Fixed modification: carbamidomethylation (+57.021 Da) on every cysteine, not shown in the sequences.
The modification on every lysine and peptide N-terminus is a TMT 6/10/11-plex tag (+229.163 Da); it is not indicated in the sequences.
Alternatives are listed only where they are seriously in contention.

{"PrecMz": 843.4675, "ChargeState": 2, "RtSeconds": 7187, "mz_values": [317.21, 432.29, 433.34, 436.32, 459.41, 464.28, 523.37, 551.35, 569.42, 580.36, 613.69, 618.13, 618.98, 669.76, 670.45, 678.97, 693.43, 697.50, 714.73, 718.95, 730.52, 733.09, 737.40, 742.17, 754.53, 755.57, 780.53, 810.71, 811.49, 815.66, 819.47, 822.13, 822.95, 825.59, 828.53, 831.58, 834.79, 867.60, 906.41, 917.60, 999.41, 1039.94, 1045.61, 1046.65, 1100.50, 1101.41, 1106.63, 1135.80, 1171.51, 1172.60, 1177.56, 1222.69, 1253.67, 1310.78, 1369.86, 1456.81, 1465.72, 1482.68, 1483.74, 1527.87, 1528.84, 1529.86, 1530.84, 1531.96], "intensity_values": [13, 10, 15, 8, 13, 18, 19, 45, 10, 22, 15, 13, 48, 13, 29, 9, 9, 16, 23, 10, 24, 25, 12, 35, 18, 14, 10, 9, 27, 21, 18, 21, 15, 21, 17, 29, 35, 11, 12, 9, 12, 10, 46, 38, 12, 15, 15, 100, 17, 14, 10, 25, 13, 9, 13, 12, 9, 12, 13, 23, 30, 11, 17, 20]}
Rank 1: SFSPGNSSLFGK
Probability: 99%
Precursor error: +0.8 ppm | Bonds covered: 9 of 11 | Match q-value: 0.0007 | Species: Homo sapiens | Measured neutral mass: 1684.920 Da | Cleavage: one end was not made by the enzyme | Stretches of unproven order: P4-N6
Assigned peaks: 1135.80 is y9, 551.35 is b3, 834.79 is p-H2O^2, 1222.69 is y10, 580.36 is y3, 523.37 is a3, 464.28 is b2, 819.47 is b6, 433.34 is y2, 1106.63 is b9, 1253.67 is b10, 1369.86 is y11, 317.21 is b1, 906.41 is b7, 867.60 is y6, 780.53 is y5, 1310.78 is b11, 693.43 is y4, 436.32 is a2

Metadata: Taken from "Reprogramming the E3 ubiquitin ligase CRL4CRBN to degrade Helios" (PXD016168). This sample is of Homo sapiens origin. Experimental condition: run type: fraction series; strain: Jurkat; material: cells; health: T-cell acute lymphoblastic leukemia cell line; time: 4 hours; tmt channels: vehicle (DMSO) x3, ALV1 1 µM, ALV2 1 µM; fraction: 17. Proteins were proteolysed with trypsin. Fragmentation: CID; instrument: Orbitrap Fusion Lumos. Fragments were measured at unit resolution, so match them within 0.5 m/z.